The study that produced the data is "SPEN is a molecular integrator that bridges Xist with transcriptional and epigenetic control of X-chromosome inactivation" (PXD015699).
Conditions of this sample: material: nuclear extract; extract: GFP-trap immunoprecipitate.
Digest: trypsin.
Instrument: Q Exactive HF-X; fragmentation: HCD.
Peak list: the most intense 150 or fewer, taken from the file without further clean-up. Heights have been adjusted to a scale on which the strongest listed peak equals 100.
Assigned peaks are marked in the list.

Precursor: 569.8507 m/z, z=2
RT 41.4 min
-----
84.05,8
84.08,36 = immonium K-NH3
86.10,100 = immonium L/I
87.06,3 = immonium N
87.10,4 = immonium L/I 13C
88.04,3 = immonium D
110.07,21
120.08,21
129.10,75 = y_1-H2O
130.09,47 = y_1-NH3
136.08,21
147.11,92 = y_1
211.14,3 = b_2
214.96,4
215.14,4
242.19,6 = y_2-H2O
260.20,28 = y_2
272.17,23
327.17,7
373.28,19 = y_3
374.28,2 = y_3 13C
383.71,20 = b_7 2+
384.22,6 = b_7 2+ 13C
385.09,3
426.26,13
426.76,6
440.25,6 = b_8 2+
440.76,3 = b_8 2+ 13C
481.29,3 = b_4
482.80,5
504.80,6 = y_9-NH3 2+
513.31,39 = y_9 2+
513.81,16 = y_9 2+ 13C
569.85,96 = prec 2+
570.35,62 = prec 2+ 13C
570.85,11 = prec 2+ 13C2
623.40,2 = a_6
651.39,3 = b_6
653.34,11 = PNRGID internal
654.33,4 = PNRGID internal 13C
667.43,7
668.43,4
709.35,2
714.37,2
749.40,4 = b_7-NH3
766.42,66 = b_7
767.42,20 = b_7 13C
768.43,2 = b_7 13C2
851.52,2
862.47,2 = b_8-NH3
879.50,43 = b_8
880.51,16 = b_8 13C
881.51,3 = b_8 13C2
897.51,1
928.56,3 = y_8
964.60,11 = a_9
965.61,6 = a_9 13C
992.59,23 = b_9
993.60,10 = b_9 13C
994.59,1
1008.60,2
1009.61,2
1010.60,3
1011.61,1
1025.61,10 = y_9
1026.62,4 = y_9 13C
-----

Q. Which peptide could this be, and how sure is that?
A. IPNRGIDLLK [high]

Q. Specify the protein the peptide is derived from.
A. Matrin-3 (Matr3, Q8K310), residues 579 to 588 (not unique: other genes encoding it, 1).

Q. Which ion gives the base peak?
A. You are looking at immonium L/I at m/z 86.10, which corresponds to the immonium ion of leucine or isoleucine.

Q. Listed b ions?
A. b2, b4, b6, b7, b8 and b9.

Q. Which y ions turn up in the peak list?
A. y1, y2, y3, y8 and y9.